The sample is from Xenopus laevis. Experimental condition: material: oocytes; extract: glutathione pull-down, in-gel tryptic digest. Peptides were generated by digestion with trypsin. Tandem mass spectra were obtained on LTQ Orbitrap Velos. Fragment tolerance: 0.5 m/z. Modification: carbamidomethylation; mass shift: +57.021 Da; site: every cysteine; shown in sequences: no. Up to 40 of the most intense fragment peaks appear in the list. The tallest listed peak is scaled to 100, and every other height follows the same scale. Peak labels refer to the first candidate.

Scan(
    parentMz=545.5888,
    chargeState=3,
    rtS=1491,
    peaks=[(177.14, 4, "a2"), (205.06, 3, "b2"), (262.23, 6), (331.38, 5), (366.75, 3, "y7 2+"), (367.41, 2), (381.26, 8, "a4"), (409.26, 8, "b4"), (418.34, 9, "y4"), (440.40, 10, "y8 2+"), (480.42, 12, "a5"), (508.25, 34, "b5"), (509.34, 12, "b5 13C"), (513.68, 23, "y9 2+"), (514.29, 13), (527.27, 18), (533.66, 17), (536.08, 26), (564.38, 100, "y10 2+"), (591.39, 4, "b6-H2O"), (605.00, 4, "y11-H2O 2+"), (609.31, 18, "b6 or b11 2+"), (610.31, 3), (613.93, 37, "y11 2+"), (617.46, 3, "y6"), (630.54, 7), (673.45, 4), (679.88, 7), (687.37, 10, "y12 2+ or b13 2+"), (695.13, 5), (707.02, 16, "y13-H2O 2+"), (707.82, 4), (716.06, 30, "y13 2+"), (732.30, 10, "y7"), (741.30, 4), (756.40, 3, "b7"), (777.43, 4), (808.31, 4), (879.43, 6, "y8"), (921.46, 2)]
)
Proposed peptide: GFGFVTFM[Oxidation]DQAGVDK (prob. 0.99)
Modified residues: oxidation on M8
Formula: C74H107N17O23S
Calculated monoisotopic mass: 1633.7446 Da
Error: -0.0 ppm
Explained intensity: 74%
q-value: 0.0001
Precursor neutral mass: 1633.745 Da
Residues the ladder does not order: G1-F2, G3-F4, Q10-A11, G12-K15